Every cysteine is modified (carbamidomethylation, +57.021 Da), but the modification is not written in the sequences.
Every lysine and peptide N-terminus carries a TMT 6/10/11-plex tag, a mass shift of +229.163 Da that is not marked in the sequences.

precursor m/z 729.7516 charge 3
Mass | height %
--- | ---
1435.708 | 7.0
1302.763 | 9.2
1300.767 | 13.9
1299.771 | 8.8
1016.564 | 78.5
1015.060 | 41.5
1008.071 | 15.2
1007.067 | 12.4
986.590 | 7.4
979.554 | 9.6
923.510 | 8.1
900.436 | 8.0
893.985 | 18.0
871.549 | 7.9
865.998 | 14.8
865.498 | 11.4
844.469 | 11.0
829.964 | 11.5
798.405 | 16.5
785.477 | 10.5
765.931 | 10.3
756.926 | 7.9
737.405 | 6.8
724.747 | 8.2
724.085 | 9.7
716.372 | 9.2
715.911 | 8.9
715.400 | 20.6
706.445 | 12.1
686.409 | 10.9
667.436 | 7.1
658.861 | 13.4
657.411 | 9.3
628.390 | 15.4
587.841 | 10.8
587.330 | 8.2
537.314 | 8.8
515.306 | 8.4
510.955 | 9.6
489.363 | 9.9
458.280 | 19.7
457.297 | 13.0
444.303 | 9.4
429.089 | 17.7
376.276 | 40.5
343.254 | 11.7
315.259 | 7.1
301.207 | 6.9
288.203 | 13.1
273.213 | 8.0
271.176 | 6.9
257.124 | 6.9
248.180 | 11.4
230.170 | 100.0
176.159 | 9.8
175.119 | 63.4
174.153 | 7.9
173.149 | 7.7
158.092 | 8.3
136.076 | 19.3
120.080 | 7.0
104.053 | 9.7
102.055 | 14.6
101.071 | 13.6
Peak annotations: 175.119 (y1 +R), 288.203 (y2 +L), 657.411 (y5 +QQL), 871.549 (y7 +LT), 865.498 (y12(2+)), 343.254 (b1 +L), 458.280 (b2 +D), 587.330 (b3 +E), 716.372 (b4 +E), 537.314 (b5(2+) +K), 658.861 (b7(2+) +EN), 715.400 (b8(2+) +L), 765.931 (b9(2+) +T), 829.964 (b10(2+) +Q), 893.985 (b11(2+) +Q), 1007.067 (b13(2+) +LL), 158.092 (y1-NH3), 271.176 (y2-NH3), 756.926 (b9-H2O(2+)), 315.259 (a1), 724.085 (parent-NH3(3+)), 101.071 (imm(Q)), 102.055 (imm(E)), 230.170 (intact tag), 865.998 (y12(2+) isotope)
Proposed sequence: LDEEKENLTQQLLR
Posterior probability: 0.99
Mods: only the fixed ones | Formula: C89[13C]8H165N23[15N]2O31 | Error: +0.8 ppm | Bonds covered: 12 of 13 | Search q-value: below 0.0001 | Observed mass: 2186.233 Da

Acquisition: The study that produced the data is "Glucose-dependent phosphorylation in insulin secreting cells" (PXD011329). This one is from Rattus norvegicus. Experimental condition: strain: INS-1E; material: cell lysate; medium: Krebs-Ringer bicarbonate HEPES buffer; multiplexed conditions: high glucose 16.7 mM and low glucose 2.5 mM at 5, 30 and 60 min. Proteins were cut into peptides with trypsin. Acquired on LTQ Orbitrap Elite.